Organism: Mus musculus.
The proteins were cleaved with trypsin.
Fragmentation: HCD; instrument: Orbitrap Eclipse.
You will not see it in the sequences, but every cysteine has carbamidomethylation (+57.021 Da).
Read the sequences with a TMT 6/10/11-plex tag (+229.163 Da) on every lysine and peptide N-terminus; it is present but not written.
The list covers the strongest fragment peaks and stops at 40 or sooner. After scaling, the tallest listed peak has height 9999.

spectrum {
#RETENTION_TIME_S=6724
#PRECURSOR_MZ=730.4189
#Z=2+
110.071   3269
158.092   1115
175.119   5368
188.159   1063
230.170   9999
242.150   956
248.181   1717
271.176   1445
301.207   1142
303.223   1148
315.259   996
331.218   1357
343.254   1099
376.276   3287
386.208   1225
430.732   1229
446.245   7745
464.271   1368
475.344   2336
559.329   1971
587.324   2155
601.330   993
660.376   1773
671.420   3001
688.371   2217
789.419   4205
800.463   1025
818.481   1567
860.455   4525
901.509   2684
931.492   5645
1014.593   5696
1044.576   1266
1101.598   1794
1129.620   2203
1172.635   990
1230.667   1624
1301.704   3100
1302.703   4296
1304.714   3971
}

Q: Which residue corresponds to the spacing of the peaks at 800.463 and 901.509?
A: The residue mass of threonine (T) is 101.048, which matches the gap of 101.046.

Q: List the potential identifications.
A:
* TDITEAALGALR - 99%

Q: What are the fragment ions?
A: 175.12 -> y1; 671.42 -> y7; 800.46 -> y8; 901.51 -> y9; 1014.59 -> y10; 1129.62 -> y11; 331.22 -> b1; 446.25 -> b2; 559.33 -> b3; 660.38 -> b4; 789.42 -> b5; 860.46 -> b6; 931.49 -> b7; 1044.58 -> b8; 1101.60 -> b9; 1172.64 -> b10; 158.09 -> y1-17; 271.18 -> y2-17; 303.22 -> a1; 242.15 -> int. ALG; 230.17 -> intact tag

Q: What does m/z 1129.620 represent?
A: The ion at m/z 1129.620 is y11, corresponding to the last 11 residues (DITEAALGALR), charge 1+.

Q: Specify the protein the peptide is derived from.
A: NADPH:adrenodoxin oxidoreductase, mitochondrial (Fdxr, Q61578), residues 208 to 219.

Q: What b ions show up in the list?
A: b1, b2, b3, b4, b5, b6, b7, b8, b9 and b10.